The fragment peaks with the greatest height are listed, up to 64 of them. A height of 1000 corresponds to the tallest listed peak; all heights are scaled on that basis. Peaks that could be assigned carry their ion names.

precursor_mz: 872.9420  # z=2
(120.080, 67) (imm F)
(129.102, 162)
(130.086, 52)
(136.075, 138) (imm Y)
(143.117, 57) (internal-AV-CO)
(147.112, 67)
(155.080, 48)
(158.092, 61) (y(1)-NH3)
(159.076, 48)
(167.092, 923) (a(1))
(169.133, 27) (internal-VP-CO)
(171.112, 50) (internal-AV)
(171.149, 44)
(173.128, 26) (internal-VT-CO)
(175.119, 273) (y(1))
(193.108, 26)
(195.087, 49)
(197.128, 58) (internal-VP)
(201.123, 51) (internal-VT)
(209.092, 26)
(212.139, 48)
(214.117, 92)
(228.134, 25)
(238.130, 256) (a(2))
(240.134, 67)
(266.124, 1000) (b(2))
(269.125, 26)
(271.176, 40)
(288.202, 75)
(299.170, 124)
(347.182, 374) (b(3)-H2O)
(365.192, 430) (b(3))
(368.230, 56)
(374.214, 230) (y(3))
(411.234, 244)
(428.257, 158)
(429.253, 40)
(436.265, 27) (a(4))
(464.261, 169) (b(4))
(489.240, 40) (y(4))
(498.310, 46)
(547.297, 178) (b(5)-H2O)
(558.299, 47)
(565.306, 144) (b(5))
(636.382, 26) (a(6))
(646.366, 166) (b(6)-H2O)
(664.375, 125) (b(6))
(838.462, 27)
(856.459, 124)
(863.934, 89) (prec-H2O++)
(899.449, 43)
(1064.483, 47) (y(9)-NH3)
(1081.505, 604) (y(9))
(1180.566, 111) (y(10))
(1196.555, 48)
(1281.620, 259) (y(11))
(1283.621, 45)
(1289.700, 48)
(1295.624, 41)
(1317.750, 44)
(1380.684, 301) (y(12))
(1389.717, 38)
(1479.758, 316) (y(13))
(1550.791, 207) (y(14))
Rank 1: H[Carbamidomethyl]AVVTVPAYFNDAQR
Confidence in the match: possible, 50%
Competing matches: [Carbamidomethyl]-HAVVTVPAYFNDAQR (possible, 40%)
The fragments leave the site open.
Measured neutral mass: 1743.869 Da

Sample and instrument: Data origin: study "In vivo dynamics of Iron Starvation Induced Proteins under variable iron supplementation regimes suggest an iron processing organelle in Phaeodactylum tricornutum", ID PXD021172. The analysed material came from Phaeodactylum tricornutum. Sample conditions: material: cells. Digestion of the proteins employed trypsin. Data acquired on Q Exactive Plus.